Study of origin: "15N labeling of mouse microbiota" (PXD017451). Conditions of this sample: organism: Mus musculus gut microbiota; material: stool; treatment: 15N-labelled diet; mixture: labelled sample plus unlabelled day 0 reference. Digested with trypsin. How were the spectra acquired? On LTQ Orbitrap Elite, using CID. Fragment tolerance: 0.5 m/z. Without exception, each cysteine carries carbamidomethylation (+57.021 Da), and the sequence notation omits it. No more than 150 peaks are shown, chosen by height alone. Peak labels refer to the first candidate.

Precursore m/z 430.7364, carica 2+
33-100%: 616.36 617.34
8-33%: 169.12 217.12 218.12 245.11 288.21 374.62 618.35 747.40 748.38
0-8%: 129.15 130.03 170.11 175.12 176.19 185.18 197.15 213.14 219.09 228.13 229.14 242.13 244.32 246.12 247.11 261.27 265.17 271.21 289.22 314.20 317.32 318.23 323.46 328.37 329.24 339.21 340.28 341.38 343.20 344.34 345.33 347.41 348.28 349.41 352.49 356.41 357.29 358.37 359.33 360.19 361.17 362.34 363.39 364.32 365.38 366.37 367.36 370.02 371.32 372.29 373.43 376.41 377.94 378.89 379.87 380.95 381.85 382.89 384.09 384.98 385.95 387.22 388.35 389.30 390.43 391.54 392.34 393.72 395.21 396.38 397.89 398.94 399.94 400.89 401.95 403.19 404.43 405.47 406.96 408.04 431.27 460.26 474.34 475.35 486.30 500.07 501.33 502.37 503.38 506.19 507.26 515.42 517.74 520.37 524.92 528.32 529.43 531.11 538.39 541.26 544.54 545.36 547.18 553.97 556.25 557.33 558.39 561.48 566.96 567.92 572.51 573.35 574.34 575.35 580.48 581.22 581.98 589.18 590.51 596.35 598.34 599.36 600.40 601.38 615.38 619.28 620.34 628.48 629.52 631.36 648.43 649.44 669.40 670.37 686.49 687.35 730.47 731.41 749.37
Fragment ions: [(175.12, "y1"), (217.12, "a2"), (245.11, "b2"), (288.21, "y2"), (360.19, "b3"), (374.62, "y6²⁺"), (387.22, "y3"), (388.35, "y3 iso1"), (501.33, "y4"), (556.25, "b5-NH3"), (573.35, "b5"), (599.36, "y5-NH3"), (600.40, "y5-NH3 iso1"), (616.36, "y5"), (686.49, "b6"), (747.40, "y6")]
Match: IMDNVLR, probability 0.50; IMDNVIR, probability 0.50
Leucine and isoleucine cannot be told apart here.
Observed mass: 859.458 Da